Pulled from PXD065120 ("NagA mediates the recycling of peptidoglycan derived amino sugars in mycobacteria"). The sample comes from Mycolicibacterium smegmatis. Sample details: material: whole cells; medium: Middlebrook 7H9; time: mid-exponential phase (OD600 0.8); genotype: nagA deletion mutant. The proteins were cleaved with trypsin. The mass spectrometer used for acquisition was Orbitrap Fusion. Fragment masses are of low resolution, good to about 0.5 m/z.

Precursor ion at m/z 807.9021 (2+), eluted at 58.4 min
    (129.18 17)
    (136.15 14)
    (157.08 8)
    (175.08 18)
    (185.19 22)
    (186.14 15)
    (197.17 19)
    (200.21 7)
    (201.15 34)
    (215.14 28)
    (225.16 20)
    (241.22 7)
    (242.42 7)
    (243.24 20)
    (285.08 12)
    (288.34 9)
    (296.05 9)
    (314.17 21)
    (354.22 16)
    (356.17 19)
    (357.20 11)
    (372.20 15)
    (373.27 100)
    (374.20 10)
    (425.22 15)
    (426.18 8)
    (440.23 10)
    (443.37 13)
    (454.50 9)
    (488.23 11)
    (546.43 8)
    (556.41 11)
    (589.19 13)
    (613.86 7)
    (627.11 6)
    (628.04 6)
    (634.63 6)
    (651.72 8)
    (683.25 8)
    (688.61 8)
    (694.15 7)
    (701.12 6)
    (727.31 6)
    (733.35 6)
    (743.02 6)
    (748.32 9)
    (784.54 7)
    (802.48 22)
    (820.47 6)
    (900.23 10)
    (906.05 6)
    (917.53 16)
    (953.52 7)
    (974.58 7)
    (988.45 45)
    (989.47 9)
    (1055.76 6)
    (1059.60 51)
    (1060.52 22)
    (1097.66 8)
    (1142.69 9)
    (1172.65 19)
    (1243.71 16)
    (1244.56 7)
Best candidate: ELEALAADNVTDPTR - high
Formula: C67H111N19O27
Precursor mass error: -0.0 ppm
Explained intensity: 56%
Protein's organism: Mycolicibacterium smegmatis
Neutral mass: 1613.790 Da
Peak identities: y(1)-H2O = 157.08, y(1) = 175.08, a(2) = 215.14, b(2)-H2O = 225.16, b(2) = 243.24, b(3)-H2O = 354.22, y(3)-NH3 = 356.17, b(3) = 372.20, y(3) = 373.27, y(3) isotope = 374.20, b(4)-H2O = 425.22, b(4) = 443.37, y(4) = 488.23, b(5) = 556.41, y(7)-H2O = 784.54, y(7) = 802.48, y(8) = 917.53, y(9) = 988.45, y(9) isotope = 989.47, y(10) = 1059.60, y(10) isotope = 1060.52, y(11) = 1172.65, y(12) = 1243.71, y(12) isotope = 1244.56